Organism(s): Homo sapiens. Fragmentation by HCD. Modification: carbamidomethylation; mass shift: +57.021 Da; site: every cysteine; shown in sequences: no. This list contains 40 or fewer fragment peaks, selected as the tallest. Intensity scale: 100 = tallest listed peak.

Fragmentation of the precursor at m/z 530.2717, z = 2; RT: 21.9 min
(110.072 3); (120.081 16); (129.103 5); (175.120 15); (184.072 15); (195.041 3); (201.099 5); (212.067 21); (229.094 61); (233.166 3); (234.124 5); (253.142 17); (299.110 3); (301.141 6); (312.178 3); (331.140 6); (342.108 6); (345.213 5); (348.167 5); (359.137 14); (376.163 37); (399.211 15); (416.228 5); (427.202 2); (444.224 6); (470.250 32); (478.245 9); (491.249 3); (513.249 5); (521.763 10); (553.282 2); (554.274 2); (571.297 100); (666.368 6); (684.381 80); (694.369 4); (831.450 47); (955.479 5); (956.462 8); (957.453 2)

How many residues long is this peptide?
Residues: 9.

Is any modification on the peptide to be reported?
Negative.

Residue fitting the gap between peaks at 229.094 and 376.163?
The difference is 147.069, which corresponds to phenylalanine (F), residue mass 147.068.

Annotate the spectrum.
{"y1 +R": 175.12, "y2 +H": 312.18, "y3 +S": 399.21, "y4 +A": 470.25, "y5 +T": 571.30, "y6 +L": 684.38, "y7 +F": 831.45, "y7²⁺": 416.23, "b2 +NN": 229.09, "b3 +F": 376.16, "y5-H2O": 553.28, "y5-NH3": 554.27, "y6-H2O": 666.37, "b2-NH3": 212.07, "b3-NH3": 359.14, "a2": 201.10, "a3": 348.17, "precursor-NH3²⁺": 521.76, "imm(H)": 110.07, "imm(F)": 120.08}

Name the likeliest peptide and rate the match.
1. NNFLTASHR [very strong]

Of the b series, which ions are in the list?
b2 and b3.

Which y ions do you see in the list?
y1, y2, y3, y4, y5, y6 and y7.

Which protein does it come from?
Ankyrin repeat domain-containing protein 55 (ANKRD55, Q3KP44), residues 444 to 452.

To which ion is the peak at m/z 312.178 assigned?
m/z: 312.178 | Ion: y2 | Description: the last 2 residues (HR), charge 1+